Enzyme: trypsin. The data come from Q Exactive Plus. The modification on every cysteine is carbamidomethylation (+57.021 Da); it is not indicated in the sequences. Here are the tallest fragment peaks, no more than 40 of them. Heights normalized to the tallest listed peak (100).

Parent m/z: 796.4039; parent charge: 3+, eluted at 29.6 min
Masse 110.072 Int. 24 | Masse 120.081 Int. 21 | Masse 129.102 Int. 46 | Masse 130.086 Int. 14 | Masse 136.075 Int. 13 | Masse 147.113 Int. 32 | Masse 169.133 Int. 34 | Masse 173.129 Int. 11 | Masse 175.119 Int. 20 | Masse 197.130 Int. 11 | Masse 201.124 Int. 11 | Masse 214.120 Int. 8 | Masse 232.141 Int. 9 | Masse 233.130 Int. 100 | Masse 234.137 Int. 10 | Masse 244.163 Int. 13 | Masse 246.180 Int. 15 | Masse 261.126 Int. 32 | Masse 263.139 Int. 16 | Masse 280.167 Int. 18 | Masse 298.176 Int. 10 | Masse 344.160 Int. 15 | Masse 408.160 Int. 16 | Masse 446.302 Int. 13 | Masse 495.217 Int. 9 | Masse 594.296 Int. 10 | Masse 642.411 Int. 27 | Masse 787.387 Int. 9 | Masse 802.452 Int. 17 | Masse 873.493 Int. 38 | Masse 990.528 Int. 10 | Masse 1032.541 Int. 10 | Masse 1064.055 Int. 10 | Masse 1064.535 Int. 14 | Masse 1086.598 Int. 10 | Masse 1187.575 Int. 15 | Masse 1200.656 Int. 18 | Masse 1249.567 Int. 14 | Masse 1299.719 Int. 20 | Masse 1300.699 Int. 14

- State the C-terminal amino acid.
  Residue: lysine (K).

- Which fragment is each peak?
  233.130 a2
129.102 y1-H2O
873.493 y8
261.126 b2
147.113 y1
642.411 y6
110.072 imm(H)
1299.719 y12
280.167 internal PVT-H2O
1200.656 y11
802.452 y7
408.160 b3
1187.575 b11
246.180 y2
130.086 y1-NH3
446.302 y4
173.129 y3^2+
197.130 b2-CH4SO
201.124 internal VT
990.528 y19^2+
1064.055 y20^2+
1086.598 y10
594.296 b11^2+
298.176 internal PVT
495.217 b9^2+
214.120 internal VN

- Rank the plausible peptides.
  M(ox)IM(ox)GSVSNHVVNNVACPVTVVK, near certain

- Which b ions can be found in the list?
  b2, b3, b9 and b11.

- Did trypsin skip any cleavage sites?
  None present.

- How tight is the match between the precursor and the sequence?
  The error is +3.8 ppm, given a calculated m/z of 796.4008.